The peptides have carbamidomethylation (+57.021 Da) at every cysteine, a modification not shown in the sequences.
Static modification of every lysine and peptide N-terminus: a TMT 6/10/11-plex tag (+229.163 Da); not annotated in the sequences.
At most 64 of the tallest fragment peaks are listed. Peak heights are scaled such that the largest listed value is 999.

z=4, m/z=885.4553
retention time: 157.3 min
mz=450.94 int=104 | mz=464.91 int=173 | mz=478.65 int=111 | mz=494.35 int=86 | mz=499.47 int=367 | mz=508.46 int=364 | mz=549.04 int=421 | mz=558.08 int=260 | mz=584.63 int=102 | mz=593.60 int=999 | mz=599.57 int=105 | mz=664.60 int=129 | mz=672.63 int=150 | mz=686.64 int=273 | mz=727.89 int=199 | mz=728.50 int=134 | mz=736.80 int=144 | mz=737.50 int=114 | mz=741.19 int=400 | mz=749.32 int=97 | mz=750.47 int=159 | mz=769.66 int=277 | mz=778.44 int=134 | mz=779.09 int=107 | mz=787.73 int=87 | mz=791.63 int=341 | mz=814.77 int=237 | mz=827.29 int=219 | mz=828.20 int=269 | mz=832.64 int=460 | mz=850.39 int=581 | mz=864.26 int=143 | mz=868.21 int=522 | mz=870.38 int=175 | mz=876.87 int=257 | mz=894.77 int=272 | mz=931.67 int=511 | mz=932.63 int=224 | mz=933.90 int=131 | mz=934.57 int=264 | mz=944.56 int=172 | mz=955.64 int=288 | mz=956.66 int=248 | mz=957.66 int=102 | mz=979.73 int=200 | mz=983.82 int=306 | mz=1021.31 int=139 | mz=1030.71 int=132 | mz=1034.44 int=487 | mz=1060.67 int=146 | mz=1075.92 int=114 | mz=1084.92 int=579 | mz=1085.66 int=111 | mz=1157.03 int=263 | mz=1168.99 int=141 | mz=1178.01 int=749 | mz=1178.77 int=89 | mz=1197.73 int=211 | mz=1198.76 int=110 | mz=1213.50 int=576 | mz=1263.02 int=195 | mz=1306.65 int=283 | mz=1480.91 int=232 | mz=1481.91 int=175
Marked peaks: y8 at 931.67; y9 +E at 1060.67; y10 +H at 1197.73; y13 +PSV at 1480.91; y13^2 at 741.19; y16^2 +VAT at 876.87; y17^2 +D at 933.90; y18^2 +V at 983.82; y19^2 +T at 1034.44; y20^2 +T at 1084.92; y21^2 +W at 1178.01; y22^2 +A at 1213.50; y23^2 +V at 1263.02; y24^2 +S at 1306.65; b7^2 at 464.91; b8^2 +S at 508.46; b9^2 +V at 558.08; b10^2 +A at 593.60; b12^2 +WT at 736.80; b13^2 +T at 787.73; b15^2 +VD at 894.77; b17^2 +VA at 979.73; b23^3 at 870.38; y14^2 or b6 at 791.63; y15^2 or b22^3 at 827.29; y8 iso1 at 932.63; y10 iso1 at 1198.76; y13 iso1 at 1481.91
Peptide call: VACGSSHSVAWTTVDVATPSVHEPVLFQTAR
Chance of being right: 99%
Could also be: nothing close
PTMs: only the fixed ones
Monoisotopic mass: 3537.7877 Da
Intensity explained: 55%
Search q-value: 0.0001
Source protein: E3 ubiquitin-protein ligase HERC2 (HERC2, O95714)
Organism: Homo sapiens

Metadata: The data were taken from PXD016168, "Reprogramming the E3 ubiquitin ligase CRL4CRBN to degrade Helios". Species: Homo sapiens. The sample: run type: fraction series; strain: Jurkat; material: cells; health: T-cell acute lymphoblastic leukemia cell line; time: 4 hours; tmt channels: vehicle (DMSO) x3, ALV1 1 µM, ALV2 1 µM; fraction: 19. Enzyme used for proteolysis: trypsin. These are CID spectra acquired on Orbitrap Fusion Lumos. MS2 resolution: low (0.5 m/z tolerance).